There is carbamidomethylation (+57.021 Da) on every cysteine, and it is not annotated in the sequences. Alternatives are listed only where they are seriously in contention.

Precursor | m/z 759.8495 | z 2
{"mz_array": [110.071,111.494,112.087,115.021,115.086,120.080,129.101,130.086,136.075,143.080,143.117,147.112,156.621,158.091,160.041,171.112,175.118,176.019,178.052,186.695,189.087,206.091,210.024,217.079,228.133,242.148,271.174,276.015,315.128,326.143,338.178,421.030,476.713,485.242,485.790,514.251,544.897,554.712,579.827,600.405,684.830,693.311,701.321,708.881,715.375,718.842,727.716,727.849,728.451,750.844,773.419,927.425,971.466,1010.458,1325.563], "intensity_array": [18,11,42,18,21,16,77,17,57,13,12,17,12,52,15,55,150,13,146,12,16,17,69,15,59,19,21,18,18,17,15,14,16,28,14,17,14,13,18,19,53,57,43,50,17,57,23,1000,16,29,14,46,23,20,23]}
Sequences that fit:
* LGGAEM[Oxidation]SRSEFYR (almost certain)
PTMs: oxidation on M6 | Chemical formula: C64H99N19O22S | Calculated monoisotopic mass: 1517.6933 Da | Mass error: -5.8 ppm | Explained intensity: 60% | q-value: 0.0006 | Protein: Small ribosomal subunit protein uS3 (rpsC, Q9L0D4) | Location: 156-168 | Observed mass: 1517.684 Da
Labelled peaks: Imm-R-NH3 (112.087), Imm-F (120.080), Imm-Y (136.075), a2 (143.117), y1-NH3 (158.091), b2 (171.112), y1 (175.118), b3 (228.133), int. GGAE (315.128), y2 (338.178), y3 (485.242), y5 (701.321), prec-CH4SO^2 (727.849), prec-H2O^2 (750.844), y7-NH3 (927.425)

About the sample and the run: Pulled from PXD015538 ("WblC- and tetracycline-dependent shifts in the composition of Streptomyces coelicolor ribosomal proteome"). Sample species: Streptomyces coelicolor A3(2). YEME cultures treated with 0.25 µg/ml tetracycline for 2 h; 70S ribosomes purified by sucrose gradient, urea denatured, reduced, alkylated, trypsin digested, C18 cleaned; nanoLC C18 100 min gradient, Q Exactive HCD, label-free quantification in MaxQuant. Experimental condition: strain: A3(2); material: 70S ribosome fraction; genotype: wild type; treatment: untreated. Proteins were proteolysed with trypsin. The instrument in this experiment was Q Exactive; ions were fragmented by HCD.